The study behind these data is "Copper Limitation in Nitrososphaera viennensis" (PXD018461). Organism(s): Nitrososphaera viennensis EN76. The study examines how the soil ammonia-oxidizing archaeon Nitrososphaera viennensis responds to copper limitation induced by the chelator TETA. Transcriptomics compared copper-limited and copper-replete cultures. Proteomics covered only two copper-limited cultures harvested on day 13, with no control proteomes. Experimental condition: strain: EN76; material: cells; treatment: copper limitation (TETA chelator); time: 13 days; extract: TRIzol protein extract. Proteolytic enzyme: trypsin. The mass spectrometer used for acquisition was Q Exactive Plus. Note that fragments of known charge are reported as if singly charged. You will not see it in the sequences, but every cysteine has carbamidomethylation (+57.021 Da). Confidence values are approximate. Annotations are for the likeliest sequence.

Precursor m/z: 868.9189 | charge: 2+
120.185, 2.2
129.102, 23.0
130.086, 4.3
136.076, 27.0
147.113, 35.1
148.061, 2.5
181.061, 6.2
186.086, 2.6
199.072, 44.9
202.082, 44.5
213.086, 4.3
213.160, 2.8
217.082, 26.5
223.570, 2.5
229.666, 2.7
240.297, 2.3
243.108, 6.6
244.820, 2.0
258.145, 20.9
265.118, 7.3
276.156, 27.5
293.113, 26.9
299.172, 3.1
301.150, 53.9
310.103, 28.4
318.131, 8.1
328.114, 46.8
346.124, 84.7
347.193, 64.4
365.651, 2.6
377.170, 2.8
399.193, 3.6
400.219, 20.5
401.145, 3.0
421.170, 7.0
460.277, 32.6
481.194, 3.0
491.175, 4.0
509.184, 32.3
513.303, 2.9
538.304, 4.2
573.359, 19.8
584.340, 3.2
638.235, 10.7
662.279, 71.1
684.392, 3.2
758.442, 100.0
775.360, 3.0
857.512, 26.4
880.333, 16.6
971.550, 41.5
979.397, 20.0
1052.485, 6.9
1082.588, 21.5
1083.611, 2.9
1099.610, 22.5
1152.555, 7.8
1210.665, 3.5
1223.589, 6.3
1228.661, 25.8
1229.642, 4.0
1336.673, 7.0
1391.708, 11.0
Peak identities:
- 147.113: y1 +K
- 276.156: y2 +E
- 347.193: y3 +A
- 460.277: y4 +L
- 573.359: y5 +L
- 758.442: y7 +GQ
- 857.512: y8 +V
- 971.550: y9 +N
- 1099.610: y10 +Q
- 1228.661: y11 +E
- 1391.708: y12 +Y
- 217.082: b2 +[+42.0106]-SS
- 346.124: b3 +E
- 509.184: b4 +Y
- 638.235: b5 +E
- 880.333: b7 +QN
- 979.397: b8 +V
- 129.102: y1-H2O
- 130.086: y1-NH3
- 258.145: y2-H2O
- 684.392: y6-NH3
- 1082.588: y10-NH3
- 199.072: b2-H2O
- 328.114: b3-H2O
- 491.175: b4-H2O
- 318.131: a3
- 481.194: a4
- 186.086: int. GQ
- 243.108: int. QN
- 265.118: int. EY-CO
- 293.113: int. EY
- 299.172: int. GQL
- 421.170: int. YEQ
- 136.076: Imm-Y
Top hit: [+42.0106]-SSEYEQNVGQLLAEK (high)
Molecular formula: C74H117N19O29
Matched intensity: 73%
Source protein: Uncharacterized protein (NVIE_013690, A0A060HJA8)
Location: 2-16
Species: Nitrososphaera viennensis
Neutral mass: 1735.823 Da